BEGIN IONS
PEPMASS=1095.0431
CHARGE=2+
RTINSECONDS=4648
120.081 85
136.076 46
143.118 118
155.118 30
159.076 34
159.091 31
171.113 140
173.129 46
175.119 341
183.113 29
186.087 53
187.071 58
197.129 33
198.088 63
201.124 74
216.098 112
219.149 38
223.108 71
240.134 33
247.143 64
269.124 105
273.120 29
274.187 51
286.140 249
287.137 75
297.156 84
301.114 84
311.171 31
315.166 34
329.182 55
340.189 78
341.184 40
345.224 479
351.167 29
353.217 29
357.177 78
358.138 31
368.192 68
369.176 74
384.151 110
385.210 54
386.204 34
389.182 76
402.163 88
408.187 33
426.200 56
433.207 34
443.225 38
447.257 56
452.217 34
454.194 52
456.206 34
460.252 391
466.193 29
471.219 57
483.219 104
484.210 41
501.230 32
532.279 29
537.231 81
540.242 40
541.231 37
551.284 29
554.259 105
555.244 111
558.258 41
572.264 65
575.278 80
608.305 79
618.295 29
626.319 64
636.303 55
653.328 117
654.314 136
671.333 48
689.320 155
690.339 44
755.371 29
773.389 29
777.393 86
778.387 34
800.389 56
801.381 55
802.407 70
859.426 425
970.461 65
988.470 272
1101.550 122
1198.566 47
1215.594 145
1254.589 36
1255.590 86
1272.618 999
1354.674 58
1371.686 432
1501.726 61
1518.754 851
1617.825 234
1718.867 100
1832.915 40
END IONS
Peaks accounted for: 120.08 = F immonium | 143.12 = a2 | 159.08 = int(DA-CO) | 171.11 = b2 | 173.13 = int(TV-CO) | 175.12 = y1 | 183.11 = int(TV-H2O) | 186.09 = int(AN) | 187.07 = int(DA) | 198.09 = int(NT-H2O) | 201.12 = int(TV) | 216.10 = int(NT) | 219.15 = int(VF-CO) | 247.14 = int(VF) | 269.12 = int(ANT-H2O) | 274.19 = y2 | 286.14 = b3 | 287.14 = int(ANT) | 297.16 = int(NTV-H2O) | 301.11 = int(DAN) | 315.17 = int(NTV) | 329.18 = a4 | 345.22 = y3 | 357.18 = b4 | 386.20 = int(ANTV) | 402.16 = int(DANT) | 443.23 = y4-NH3 | 447.26 = int(TVFV) | 454.19 = b5-NH3 | 460.25 = y4 | 471.22 = b5 | 551.28 = y10^2 | 554.26 = b6-H2O | 555.24 = b6-NH3 | 572.26 = b6 | 575.28 = y5 | 608.31 = y11^2 | 653.33 = b7-H2O | 654.31 = b7-NH3 | 671.33 = b7 | 689.32 = y6 | 800.39 = b8-H2O | 801.38 = b8-NH3 | 802.41 = y7 | 859.43 = y8 | 970.46 = y9-H2O | 988.47 = y9 | 1101.55 = y10 | 1198.57 = y11-NH3 | 1215.59 = y11 | 1255.59 = y12-NH3 | 1272.62 = y12 | 1371.69 = y13 | 1501.73 = y14-NH3 | 1518.75 = y14 | 1617.83 = y15 | 1718.87 = y16 | 1832.92 = y17
Best match: GLDANTVFVGNIEGLNDDAVR
Chance of being right: 99%
Theoretical neutral mass: 2188.0760 Da
Explained intensity: 81%
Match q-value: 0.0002
Protein: RRM domain-containing protein (PTSG_03055, F2U446)
Position in protein: 313-333

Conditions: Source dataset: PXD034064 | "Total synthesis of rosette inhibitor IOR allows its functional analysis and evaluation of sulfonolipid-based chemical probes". Cleavage enzyme: trypsin.